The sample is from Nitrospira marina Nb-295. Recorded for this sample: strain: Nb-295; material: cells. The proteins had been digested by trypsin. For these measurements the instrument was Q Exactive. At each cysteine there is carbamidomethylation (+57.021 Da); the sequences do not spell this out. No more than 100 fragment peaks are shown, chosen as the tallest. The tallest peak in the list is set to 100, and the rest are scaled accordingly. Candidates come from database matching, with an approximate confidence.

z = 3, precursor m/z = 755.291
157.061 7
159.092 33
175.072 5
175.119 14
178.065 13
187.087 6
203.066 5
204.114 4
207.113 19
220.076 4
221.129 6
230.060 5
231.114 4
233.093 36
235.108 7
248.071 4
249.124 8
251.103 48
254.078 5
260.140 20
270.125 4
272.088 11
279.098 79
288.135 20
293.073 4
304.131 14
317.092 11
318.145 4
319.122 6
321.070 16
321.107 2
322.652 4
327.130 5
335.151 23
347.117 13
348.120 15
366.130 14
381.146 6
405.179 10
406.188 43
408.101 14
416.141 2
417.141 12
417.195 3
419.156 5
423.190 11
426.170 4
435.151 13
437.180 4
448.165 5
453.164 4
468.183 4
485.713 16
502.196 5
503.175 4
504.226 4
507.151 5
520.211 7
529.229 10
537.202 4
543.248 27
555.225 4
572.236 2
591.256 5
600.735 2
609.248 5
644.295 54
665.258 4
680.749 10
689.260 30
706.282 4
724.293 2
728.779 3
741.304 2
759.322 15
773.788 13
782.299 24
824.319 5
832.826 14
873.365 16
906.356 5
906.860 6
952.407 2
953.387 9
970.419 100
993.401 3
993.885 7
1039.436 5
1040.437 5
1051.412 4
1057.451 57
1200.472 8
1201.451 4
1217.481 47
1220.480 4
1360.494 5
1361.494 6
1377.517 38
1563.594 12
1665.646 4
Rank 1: YDSSFTWCCSPNDTHACR
Probability correct: 99%
Modified residues: only the fixed ones
Formula: C93H130N28O33S3
Calculated mass: 2262.8517 Da
Intensity explained: 81%
Backbone bonds with an ion: 16 of 17
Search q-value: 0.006
Measured neutral mass: 2262.851 Da
Interpreted peaks: 157.06 = SS-H2O internal; 159.09 = immonium W; 175.07 = SS internal; 175.12 = y1; 203.07 = DS internal; 207.11 = SF-CO internal; 220.08 = CS-CO internal; 221.13 = FT-CO internal; 230.06 = CS-H2O internal; 231.11 = FT-H2O internal; 235.11 = SF internal; 248.07 = CS internal; 249.12 = FT internal; 251.10 = a2; 260.14 = TW-CO internal; 270.13 = TW-H2O internal; 279.10 = b2; 288.14 = TW internal; 293.07 = CC-CO internal; 319.12 = WC-CO internal; 321.07 = CC internal; 322.65 = y5^2; 327.13 = PND internal; 335.15 = y2; 347.12 = WC internal; 348.12 = b3-H2O; 366.13 = b3; 406.19 = y3; 408.10 = CCS internal; 423.19 = SSFT internal; 435.15 = b4-H2O; 448.17 = TWC internal; 453.16 = b4; 468.18 = NDTH internal; 485.71 = y8^2; 507.15 = WCC internal; 529.23 = y9^2; 543.25 = y4; 600.74 = y10-NH3^2; 609.25 = y10^2; 644.30 = y5; 680.75 = y11-NH3^2; 689.26 = y11^2; 759.32 = y6; 773.79 = y12-NH3^2; 782.30 = y12^2; 832.83 = y13^2; 873.37 = y7; 906.36 = y14^2; 906.86 = y14^2 M+1; 952.41 = y8-H2O; 953.39 = y8-NH3; 970.42 = y8; 1039.44 = y9-H2O; 1040.44 = y9-H2O M+1; 1057.45 = y9; 1217.48 = y10; 1360.49 = y11-NH3; 1361.49 = y11-NH3 M+1; 1377.52 = y11; 1563.59 = y12